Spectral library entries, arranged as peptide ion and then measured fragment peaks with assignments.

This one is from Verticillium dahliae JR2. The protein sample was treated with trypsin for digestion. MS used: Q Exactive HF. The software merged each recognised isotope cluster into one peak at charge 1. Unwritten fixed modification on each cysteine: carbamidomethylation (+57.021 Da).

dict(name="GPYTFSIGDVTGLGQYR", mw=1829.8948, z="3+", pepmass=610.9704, mz=[127.0871, 136.0763, 143.1178, 155.0817, 159.0771, 173.1290, 175.1195, 187.1444, 201.1236, 215.1393, 233.1282, 239.0951, 286.1399, 299.0589, 318.1455, 321.1562, 338.1814, 344.1608, 355.0697, 356.0707, 373.1702, 391.2375, 401.1833, 419.1927, 421.2552, 466.2362, 523.2626, 548.2520, 550.2959, 566.2618, 636.3441, 649.3644, 693.3690, 762.4438, 794.4178, 877.4878, 878.4767, 938.4246, 1006.5211, 1065.5314], intensity=[11, 21, 11, 13, 4, 8, 15, 58, 7, 14, 7, 4, 4, 4, 8, 7, 4, 10, 10, 15, 8, 4, 4, 4, 4, 4, 100, 4, 12, 10, 28, 15, 86, 10, 76, 15, 4, 11, 77, 7], assignment=["a2", "immonium Y", "", "b2", "internal TG", "internal SI-CO", "y1", "", "internal SI", "", "", "", "internal IGD", "", "b3", "y2-NH3", "y2", "", "", "", "internal SIGD", "", "b4-H2O", "b4", "", "y3", "y4", "b5-H2O", "", "b5", "y5", "", "y6", "", "y7", "", "", "b9", "", "y10"])
Certainty: 99%

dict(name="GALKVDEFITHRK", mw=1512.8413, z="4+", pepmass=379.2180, mz=[110.0718, 120.0813, 123.1172, 129.0665, 129.1025, 130.0864, 131.0816, 136.0757, 147.1132, 157.1340, 175.1192, 185.1655, 187.1446, 207.1142, 234.1776, 240.1353, 242.1863, 245.0748, 251.1501, 274.1012, 302.1984, 304.1328, 344.1475, 345.2183, 361.2618, 362.2447, 371.1563, 388.2933, 390.1983, 413.2260, 414.2138, 440.2739, 541.3222, 544.2944, 593.3065, 646.3746, 654.4008, 801.4826, 1144.6094, 1272.7227], intensity=[12, 34, 4, 6, 100, 7, 5, 12, 13, 6, 17, 6, 5, 5, 12, 5, 11, 9, 15, 6, 6, 4, 6, 6, 16, 46, 11, 5, 7, 4, 16, 17, 52, 11, 5, 5, 17, 6, 33, 8], assignment=["immonium H", "immonium F", "", "b2", "y1-H2O", "y1-NH3", "", "", "y1", "", "", "", "", "", "", "", "", "", "", "", "", "", "internal VDE", "", "", "", "", "", "", "", "", "y3", "y4", "", "", "", "y5", "y6", "y9", "y10"])
Certainty: 99%

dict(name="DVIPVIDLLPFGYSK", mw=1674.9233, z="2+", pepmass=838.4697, mz=[169.1337, 187.1078, 197.1292, 215.1015, 310.2131, 363.7436, 425.2380, 477.9024, 538.3240, 651.4068, 674.8854, 698.3534, 811.4349, 1039.5416, 1152.6331, 1348.7593], intensity=[50, 46, 39, 42, 21, 5, 22, 5, 22, 8, 10, 100, 10, 33, 59, 53], assignment=["internal PV-CO", "a2", "internal PV", "b2", "internal VIP", "", "b4", "", "internal PVIDL", "internal PVIDLL", "y12^2", "y6", "y7", "y9", "y10", "y12"])
Certainty: 99%

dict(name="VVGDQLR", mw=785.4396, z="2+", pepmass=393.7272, mz=[55.0552, 56.0503, 70.0660, 72.0815, 74.0611, 84.0453, 84.0816, 86.0971, 101.0720, 110.0718, 112.0876, 120.0812, 129.1024, 130.0865, 136.0763, 147.1132, 149.0235, 151.0286, 158.0929, 171.1494, 175.1192, 187.1444, 197.1300, 199.1448, 201.1234, 221.1294, 222.6555, 244.1662, 253.0925, 271.1754, 288.2031, 301.1159, 337.7018, 385.2398, 416.2620, 531.2903, 536.3195, 588.3109, 651.3503, 687.3771], intensity=[4, 2, 8, 100, 2, 2, 5, 28, 5, 17, 4, 10, 8, 3, 3, 4, 5, 3, 4, 75, 22, 4, 2, 12, 1, 7, 4, 3, 2, 3, 3, 6, 3, 2, 28, 2, 4, 81, 3, 8], assignment=["", "", "", "immonium V", "", "immonium Q-NH3", "", "immonium L/I", "immonium Q", "", "immonium R-NH3", "", "", "", "", "", "", "", "y1-NH3", "a2", "y1", "", "", "b2", "", "", "", "", "", "y2-NH3", "y2", "internal GDQ", "", "", "y3", "y4", "", "y5", "", "y6"])
Certainty: 99%